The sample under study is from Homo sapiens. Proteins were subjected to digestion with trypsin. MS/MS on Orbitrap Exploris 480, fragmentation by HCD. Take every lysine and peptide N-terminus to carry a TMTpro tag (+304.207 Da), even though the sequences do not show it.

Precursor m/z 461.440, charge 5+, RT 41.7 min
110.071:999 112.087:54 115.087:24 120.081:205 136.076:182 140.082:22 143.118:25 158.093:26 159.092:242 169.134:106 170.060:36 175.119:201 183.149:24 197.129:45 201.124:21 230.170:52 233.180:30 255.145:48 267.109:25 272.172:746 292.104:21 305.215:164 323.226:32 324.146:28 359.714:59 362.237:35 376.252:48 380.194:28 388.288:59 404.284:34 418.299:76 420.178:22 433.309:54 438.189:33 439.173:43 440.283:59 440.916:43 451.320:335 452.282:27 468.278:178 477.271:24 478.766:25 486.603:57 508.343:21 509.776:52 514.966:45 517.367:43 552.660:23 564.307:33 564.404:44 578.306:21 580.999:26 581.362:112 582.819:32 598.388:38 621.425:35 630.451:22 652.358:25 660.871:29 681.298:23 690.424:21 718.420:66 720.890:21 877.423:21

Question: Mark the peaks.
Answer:
110.071,imm. H
112.087,imm. R-NH3
136.076,imm. Y
158.093,y1-NH3
159.092,imm. W
169.134,internal PV-CO
175.119,y1
197.129,internal PV
255.145,y2-NH3
267.109,internal EH
272.172,y2
305.215,whole tag
324.146,internal HW
359.714,b3^2
380.194,internal LEH
438.189,internal HWN
439.173,internal HWD
440.283,a1
468.278,b1
509.776,b5^2
578.306,b6^2
581.362,b2
690.424,a3
718.420,b3

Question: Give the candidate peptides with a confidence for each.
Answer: YIHWNHPVLEHWDPR [99%]

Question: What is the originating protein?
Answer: Glycoprotein endo-alpha-1,2-mannosidase (MANEA, Q5SRI9), residues 120 to 134.

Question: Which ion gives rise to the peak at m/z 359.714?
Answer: mz=359.714; ion=b3^2; description=the first 3 residues (YIH), charge 2+

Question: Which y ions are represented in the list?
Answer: y1 and y2.